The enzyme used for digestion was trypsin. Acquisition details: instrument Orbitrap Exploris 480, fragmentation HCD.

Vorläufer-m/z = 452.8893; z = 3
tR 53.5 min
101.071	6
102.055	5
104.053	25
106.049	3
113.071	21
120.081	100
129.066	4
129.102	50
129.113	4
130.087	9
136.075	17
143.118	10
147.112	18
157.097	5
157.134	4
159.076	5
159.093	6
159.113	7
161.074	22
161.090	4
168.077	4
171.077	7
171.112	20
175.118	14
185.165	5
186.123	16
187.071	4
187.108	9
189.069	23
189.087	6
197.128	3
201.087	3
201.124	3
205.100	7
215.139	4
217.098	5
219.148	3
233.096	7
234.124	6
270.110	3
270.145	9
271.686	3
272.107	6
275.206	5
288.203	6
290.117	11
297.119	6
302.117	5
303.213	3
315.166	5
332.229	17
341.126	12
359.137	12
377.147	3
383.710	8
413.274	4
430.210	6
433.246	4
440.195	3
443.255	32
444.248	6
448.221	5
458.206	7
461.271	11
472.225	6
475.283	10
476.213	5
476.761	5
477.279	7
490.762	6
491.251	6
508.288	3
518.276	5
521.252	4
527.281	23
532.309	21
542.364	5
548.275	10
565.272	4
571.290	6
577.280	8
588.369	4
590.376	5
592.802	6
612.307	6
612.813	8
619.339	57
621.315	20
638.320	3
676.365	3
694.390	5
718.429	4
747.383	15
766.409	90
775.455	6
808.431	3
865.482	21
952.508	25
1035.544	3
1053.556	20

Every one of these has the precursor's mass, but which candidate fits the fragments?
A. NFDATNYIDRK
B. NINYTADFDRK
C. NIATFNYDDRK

The answer is A.

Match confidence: firm
Assignments: imm F at 120.08; y_1-H2O at 129.10; imm R at 129.11; y_1-NH3 at 130.09; imm Y at 136.08; y_1 at 147.11; a_2 at 234.12; y_2 at 303.21; b_3-H2O at 359.14; b_3 at 377.15; y_8 2+ at 490.76; y_9 2+ at 548.28; y_5 at 694.39; y_6 at 808.43